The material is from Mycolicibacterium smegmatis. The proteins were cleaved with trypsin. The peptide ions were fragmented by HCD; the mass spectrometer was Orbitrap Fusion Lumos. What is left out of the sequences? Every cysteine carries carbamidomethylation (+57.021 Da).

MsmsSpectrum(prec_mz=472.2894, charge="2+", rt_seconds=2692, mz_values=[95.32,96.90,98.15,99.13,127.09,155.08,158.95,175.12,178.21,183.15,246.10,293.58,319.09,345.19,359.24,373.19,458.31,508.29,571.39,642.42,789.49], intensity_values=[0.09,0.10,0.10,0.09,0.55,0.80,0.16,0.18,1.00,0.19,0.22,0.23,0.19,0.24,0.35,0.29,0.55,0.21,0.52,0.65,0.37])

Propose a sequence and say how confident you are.
GPFAIVIAR (confidence 0.99)

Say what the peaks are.
175.12 [y1], 359.24 [y3], 458.31 [y4], 571.39 [y5], 642.42 [y6], 789.49 [y7], 155.08 [b2], 373.19 [b4], 127.09 [a2], 345.19 [a4]

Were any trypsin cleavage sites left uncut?
No missed sites.

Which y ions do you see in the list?
y1, y3, y4, y5, y6 and y7.